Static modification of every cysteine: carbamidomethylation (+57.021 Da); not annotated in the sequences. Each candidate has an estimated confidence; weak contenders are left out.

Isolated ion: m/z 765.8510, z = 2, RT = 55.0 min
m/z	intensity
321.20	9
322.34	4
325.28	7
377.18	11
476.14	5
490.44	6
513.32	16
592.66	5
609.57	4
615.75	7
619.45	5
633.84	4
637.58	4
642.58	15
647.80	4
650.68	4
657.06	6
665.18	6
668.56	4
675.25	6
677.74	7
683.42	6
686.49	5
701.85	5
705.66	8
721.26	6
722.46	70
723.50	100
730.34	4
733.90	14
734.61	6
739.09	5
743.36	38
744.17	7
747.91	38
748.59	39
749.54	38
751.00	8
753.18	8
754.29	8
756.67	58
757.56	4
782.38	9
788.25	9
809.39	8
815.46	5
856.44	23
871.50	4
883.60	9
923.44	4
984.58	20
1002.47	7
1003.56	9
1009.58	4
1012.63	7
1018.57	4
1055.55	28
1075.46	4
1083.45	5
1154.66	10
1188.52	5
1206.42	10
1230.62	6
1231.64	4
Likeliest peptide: CSEVAQLTEGMSGR(+6)
Estimated confidence: 0.99
Runners-up: none in contention
PTMs: a heavy SILAC label on R14
Calculated monoisotopic mass: 1529.6910 Da
Mass error: -2.3 ppm
Bonds covered: 9 of 13
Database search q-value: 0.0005
Source protein: ATPase family AAA domain-containing protein 3A (Atad3a, Q925I1)
Residues: 514-527
Protein's organism: Mus musculus
Observed mass: 1529.687 Da
Residues the ladder does not order: C1-S2, T8-E9, S12-R14
Peak assignments: 325.28 -> y3; 513.32 -> y5; 743.36 -> y7; 856.44 -> y8; 984.58 -> y9; 1055.55 -> y10; 1154.66 -> y11; 642.58 -> y12^2; 377.18 -> b3; 476.14 -> b4; 675.25 -> b6; 788.25 -> b7; 1018.57 -> b9; 1075.46 -> b10; 1206.42 -> b11; 871.50 -> b8-H2O; 1188.52 -> b11-H2O; 756.67 -> prec-H2O^2; 744.17 -> y7 isotope

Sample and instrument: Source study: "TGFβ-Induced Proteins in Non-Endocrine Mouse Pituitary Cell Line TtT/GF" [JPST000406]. Sample: Mus musculus. Digested with trypsin. Spectrometer: LTQ Orbitrap. Fragment masses are of low resolution, good to about 0.5 m/z.